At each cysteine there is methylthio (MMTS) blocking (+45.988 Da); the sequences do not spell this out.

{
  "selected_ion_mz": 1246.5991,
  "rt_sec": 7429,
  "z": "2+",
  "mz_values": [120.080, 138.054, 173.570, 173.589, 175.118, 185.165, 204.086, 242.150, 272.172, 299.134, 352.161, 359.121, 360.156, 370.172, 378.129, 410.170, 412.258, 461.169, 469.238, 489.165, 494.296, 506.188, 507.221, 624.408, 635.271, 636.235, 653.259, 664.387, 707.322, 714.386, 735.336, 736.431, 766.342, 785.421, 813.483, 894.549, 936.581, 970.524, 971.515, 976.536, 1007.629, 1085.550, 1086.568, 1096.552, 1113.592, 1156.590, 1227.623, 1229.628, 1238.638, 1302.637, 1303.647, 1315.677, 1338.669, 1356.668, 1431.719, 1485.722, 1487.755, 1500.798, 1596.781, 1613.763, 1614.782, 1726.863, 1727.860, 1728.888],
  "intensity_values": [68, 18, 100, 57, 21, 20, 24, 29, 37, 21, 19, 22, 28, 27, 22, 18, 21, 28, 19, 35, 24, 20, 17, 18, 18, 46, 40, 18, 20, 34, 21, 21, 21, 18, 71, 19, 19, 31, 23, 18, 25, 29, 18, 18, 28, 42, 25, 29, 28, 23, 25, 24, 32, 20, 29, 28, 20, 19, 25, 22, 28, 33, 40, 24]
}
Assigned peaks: [(494.296, "y4"), (736.431, "y6 +LE"), (970.524, "y8 +SF"), (1085.550, "y9 +D"), (1156.590, "y10 +A"), (1227.623, "y11 +A"), (1356.668, "y12 +E"), (1485.722, "y13 +E"), (1613.763, "y14 +Q"), (1726.863, "y15 +L"), (359.121, "b3 +QDD"), (506.188, "b4 +F"), (653.259, "b5 +F"), (766.342, "b6 +I"), (1338.669, "y12-H2O"), (489.165, "b4-NH3"), (636.235, "b5-NH3"), (378.129, "internal-DDF"), (410.170, "internal-DFF"), (120.080, "immonium F"), (1727.860, "y15 isotope")]
Plausible peptides:
#1 QDDFFILQEEAADSFLESIFK - confident, 99%
Elemental formula: C115H166N24O38
Calculated monoisotopic mass: 2491.1795 Da
Mass error: +1.7 ppm
Explained intensity: 36%
Cleavages seen: 13 of 20
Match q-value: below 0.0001
Protein match: Myosin IF (Myo1f, Q8CG29)
Location: 828-848
Neutral mass: 2491.184 Da
Residues the ladder does not order: Q1-D3, S14-F15, L16-E17, S18-K21

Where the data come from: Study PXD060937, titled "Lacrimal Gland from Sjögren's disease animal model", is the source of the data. Derived from Mus musculus. Conditions of this sample: material: lacrimal gland; strain: NOR/LtJ (NOD-derived); health: Sjögren's disease model (dry eye); time: 38 weeks of age; extract: urea lysate, S-Trap tryptic digest. Digestion protease: trypsin. Fragmentation: HCD; instrument: Orbitrap Fusion ETD.